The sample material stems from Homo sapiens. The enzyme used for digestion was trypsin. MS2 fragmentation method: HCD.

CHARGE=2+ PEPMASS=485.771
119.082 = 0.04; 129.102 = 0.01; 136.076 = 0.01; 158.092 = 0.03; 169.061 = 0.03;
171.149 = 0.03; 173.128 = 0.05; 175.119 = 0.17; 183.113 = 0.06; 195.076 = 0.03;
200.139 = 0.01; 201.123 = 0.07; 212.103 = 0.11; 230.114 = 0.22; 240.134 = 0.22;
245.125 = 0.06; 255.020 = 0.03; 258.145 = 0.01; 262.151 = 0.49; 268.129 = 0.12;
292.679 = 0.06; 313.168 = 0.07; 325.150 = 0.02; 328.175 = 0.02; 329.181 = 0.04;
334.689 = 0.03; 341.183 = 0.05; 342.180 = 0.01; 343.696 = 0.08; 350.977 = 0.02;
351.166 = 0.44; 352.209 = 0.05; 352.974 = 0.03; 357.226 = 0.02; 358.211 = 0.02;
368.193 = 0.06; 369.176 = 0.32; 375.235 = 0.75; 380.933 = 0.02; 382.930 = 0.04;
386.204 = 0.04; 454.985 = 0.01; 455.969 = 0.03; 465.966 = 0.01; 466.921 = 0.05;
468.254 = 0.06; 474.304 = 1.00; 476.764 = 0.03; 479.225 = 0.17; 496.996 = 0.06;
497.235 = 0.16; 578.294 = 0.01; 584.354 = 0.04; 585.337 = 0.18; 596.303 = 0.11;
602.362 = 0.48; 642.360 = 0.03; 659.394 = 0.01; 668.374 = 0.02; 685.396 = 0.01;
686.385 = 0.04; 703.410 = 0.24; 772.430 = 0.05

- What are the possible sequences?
  (-17.03)-QGVTQVLSR [0.99]

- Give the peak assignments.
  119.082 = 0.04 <?>; 129.102 = 0.01 <?>; 136.076 = 0.01 <?>; 158.092 = 0.03 <y1-NH3>; 169.061 = 0.03 <b2>;
171.149 = 0.03 <?>; 173.128 = 0.05 <internal-VT-CO>; 175.119 = 0.17 <y1>; 183.113 = 0.06 <internal-VT-H2O>; 195.076 = 0.03 <?>;
200.139 = 0.01 <?>; 201.123 = 0.07 <internal-VT>; 212.103 = 0.11 <internal-TQ-H2O>; 230.114 = 0.22 <internal-TQ>; 240.134 = 0.22 <a3>;
245.125 = 0.06 <y2-NH3>; 255.020 = 0.03 <?>; 258.145 = 0.01 <internal-GVT>; 262.151 = 0.49 <y2>; 268.129 = 0.12 <b3>;
292.679 = 0.06 <y5-H2O^2>; 313.168 = 0.07 <?>; 325.150 = 0.02 <?>; 328.175 = 0.02 <?>; 329.181 = 0.04 <internal-VTQ>;
334.689 = 0.03 <?>; 341.183 = 0.05 <a4>; 342.180 = 0.01 <?>; 343.696 = 0.08 <y6-NH3^2>; 350.977 = 0.02 <?>;
351.166 = 0.44 <b4-H2O>; 352.209 = 0.05 <y6^2>; 352.974 = 0.03 <?>; 357.226 = 0.02 <y3-H2O>; 358.211 = 0.02 <y3-NH3>;
368.193 = 0.06 <?>; 369.176 = 0.32 <b4>; 375.235 = 0.75 <y3>; 380.933 = 0.02 <?>; 382.930 = 0.04 <?>;
386.204 = 0.04 <internal-GVTQ>; 454.985 = 0.01 <?>; 455.969 = 0.03 <?>; 465.966 = 0.01 <?>; 466.921 = 0.05 <?>;
468.254 = 0.06 <?>; 474.304 = 1.00 <y4>; 476.764 = 0.03 <p-H2O^2>; 479.225 = 0.17 <b5-H2O>; 496.996 = 0.06 <?>;
497.235 = 0.16 <b5>; 578.294 = 0.01 <b6-H2O>; 584.354 = 0.04 <y5-H2O>; 585.337 = 0.18 <y5-NH3>; 596.303 = 0.11 <b6>;
602.362 = 0.48 <y5>; 642.360 = 0.03 <?>; 659.394 = 0.01 <?>; 668.374 = 0.02 <?>; 685.396 = 0.01 <y6-H2O>;
686.385 = 0.04 <y6-NH3>; 703.410 = 0.24 <y6>; 772.430 = 0.05 <?>

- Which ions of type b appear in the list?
  b2, b3, b4, b5 and b6.

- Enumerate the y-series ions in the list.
  y1, y2, y3, y4, y5 and y6.

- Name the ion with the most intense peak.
  m/z 474.304 = y4; the last 4 residues (VLSR), charge 1+.